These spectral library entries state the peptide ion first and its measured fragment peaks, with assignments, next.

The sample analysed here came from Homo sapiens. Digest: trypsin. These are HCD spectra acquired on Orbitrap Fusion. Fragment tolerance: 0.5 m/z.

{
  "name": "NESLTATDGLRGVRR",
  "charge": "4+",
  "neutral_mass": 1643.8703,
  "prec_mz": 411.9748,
  "m_z": [145.24, 157.11, 171.13, 173.21, 175.19, 199.15, 201.21, 216.18, 226.21, 244.21, 272.13, 297.13, 344.09, 367.85, 386.35, 388.79, 395.47, 398.95, 401.51, 403.63, 407.51, 439.23, 456.18, 464.81, 506.59, 515.52, 542.17, 551.03, 571.55, 592.63, 601.34, 601.97, 606.50, 649.17, 658.05, 659.01, 926.52, 985.57, 1027.60, 1028.61],
  "y": [24, 16, 12, 100, 51, 25, 19, 43, 17, 29, 77, 22, 35, 84, 29, 31, 44, 55, 93, 52, 79, 24, 24, 21, 36, 90, 45, 99, 23, 92, 84, 92, 9, 4, 10, 4, 5, 6, 7, 6],
  "ion": ["", "y1-H2O", "", "", "y1", "", "", "a2", "b2-H2O", "b2 or y4++", "y7+++", "", "y9+++", "y10+++", "", "", "", "", "y11+++", "", "", "y12+++", "y8-H2O++ or y8-NH3++", "y8++", "", "y9++", "", "y10++", "", "", "y11++", "", "", "", "y12++ or b13++", "", "", "b10-NH3", "", ""]
}
Confidence: firm, 99%